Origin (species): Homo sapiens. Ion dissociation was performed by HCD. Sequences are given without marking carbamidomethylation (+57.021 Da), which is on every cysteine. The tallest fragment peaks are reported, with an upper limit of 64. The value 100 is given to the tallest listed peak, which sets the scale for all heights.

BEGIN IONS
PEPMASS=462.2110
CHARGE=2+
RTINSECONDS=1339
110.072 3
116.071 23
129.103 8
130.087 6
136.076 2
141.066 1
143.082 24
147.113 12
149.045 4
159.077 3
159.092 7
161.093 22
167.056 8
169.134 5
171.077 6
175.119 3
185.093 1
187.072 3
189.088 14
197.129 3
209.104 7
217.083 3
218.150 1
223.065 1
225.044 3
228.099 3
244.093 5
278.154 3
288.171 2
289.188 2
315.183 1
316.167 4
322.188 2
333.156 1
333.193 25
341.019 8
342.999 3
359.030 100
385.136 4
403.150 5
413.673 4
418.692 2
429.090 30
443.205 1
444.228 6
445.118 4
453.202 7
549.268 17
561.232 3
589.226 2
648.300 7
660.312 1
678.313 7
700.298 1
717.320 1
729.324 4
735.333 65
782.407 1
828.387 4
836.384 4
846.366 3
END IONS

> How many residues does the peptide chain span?
The peptide is 8 residues long.

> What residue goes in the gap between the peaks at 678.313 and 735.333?
The spacing of 57.020 matches glycine (G), whose residue mass is 57.021.

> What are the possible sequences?
STGESEWK, probability 0.99

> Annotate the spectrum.
129.103 y1-H2O, 130.087 y1-NH3, 141.066 TG-H2O internal, 147.113 y1, 159.077 TG internal, 159.092 imm W, 161.093 a2, 171.077 b2-H2O, 187.072 GE internal, 189.088 b2, 217.083 ES internal, 228.099 b3-H2O, 315.183 y2-H2O, 316.167 y2-NH3, 333.193 y2, 403.150 GESE internal, 418.692 y7 2+, 444.228 y3-H2O, 453.202 p-H2O 2+, 549.268 y4, 678.313 y5, 717.320 y6-H2O, 735.333 y6, 836.384 y7